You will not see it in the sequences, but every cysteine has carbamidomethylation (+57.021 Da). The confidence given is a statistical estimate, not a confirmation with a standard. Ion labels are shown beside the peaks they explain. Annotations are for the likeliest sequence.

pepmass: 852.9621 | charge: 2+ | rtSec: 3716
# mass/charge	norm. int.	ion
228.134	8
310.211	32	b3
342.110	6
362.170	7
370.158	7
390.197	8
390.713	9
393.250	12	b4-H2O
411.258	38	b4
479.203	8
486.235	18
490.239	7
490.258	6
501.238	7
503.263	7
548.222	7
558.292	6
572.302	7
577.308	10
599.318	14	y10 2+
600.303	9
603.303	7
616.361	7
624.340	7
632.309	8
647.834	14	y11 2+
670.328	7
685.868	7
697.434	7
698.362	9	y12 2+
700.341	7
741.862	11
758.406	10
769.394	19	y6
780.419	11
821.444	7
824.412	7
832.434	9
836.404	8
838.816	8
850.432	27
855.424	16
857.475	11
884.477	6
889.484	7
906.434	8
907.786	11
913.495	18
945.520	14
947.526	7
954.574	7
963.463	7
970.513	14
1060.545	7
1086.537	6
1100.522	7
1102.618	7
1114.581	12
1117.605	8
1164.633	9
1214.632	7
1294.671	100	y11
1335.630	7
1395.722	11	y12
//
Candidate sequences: {"[+26.0157]-LGITPDLVTYNTMIK": 0.35}
Neutral mass: 1703.910 Da

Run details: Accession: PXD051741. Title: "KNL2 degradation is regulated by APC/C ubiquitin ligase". This one is from Arabidopsis thaliana. Conditions of this sample: extract: IgG bead affinity purification, in-gel tryptic digest. The proteins had been digested by trypsin. MS instrument: maXis.